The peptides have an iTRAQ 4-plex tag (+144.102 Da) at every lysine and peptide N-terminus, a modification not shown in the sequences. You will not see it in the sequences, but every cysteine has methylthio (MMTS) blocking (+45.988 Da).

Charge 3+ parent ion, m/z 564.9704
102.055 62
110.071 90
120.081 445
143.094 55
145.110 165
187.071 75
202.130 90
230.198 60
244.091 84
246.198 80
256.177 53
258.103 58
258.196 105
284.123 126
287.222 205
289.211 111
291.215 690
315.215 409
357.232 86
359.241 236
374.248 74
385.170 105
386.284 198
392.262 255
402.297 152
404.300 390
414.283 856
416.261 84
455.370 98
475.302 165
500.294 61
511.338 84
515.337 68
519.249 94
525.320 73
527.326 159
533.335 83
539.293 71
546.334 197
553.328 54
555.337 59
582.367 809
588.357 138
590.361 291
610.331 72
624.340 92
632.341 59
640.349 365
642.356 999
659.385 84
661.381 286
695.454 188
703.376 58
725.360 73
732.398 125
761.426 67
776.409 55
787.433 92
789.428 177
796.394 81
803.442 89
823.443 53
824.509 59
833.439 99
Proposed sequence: LTPADFAGDAGELK
Certainty: very strong, 99%
PTMs: only the fixed ones
Chemical formula: C70[13C]6H121N17[15N]2O24
Explained intensity: 41%
Cleavages seen: 10 of 13
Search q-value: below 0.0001
Identified fragments:
102.055 62 E immonium
110.071 90 ?
120.081 445 F immonium
143.094 55 ?
145.110 165 cleaved tag
187.071 75 ?
202.130 90 ?
230.198 60 a1
244.091 84 internal AGD
246.198 80 ?
256.177 53 ?
258.103 58 ?
258.196 105 b1
284.123 126 internal PAD
287.222 205 ?
289.211 111 ?
291.215 690 y1
315.215 409 ?
357.232 86 ?
359.241 236 b2
374.248 74 ?
385.170 105 internal TPAD
386.284 198 ?
392.262 255 ?
402.297 152 ?
404.300 390 y2
414.283 856 ?
416.261 84 ?
455.370 98 ?
475.302 165 ?
500.294 61 ?
511.338 84 ?
515.337 68 y3-H2O
519.249 94 ?
525.320 73 ?
527.326 159 b4
533.335 83 y3
539.293 71 ?
546.334 197 ?
553.328 54 ?
555.337 59 ?
582.367 809 ?
588.357 138 ?
590.361 291 y4
610.331 72 ?
624.340 92 b5-H2O
632.341 59 ?
640.349 365 ?
642.356 999 b5
659.385 84 ?
661.381 286 ?
695.454 188 ?
703.376 58 ?
725.360 73 ?
732.398 125 ?
761.426 67 a6
776.409 55 ?
787.433 92 ?
789.428 177 b6
796.394 81 ?
803.442 89 ?
823.443 53 ?
824.509 59 ?
833.439 99 y7

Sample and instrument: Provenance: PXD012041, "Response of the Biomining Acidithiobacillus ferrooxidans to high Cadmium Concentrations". The sample derives from Acidithiobacillus ferrooxidans ATCC 53993. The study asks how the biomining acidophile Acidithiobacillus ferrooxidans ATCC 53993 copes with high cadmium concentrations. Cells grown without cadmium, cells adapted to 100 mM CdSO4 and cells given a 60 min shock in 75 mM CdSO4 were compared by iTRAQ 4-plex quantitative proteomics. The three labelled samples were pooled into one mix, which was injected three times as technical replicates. Recorded for this sample: strain: ATCC 53993; material: cells; itraq mix: control (114), adapted to 100 mM CdSO4 (115), 60 min shock in 75 mM CdSO4 (116). Protein digestion was performed with trypsin. The data come from TripleTOF 5600.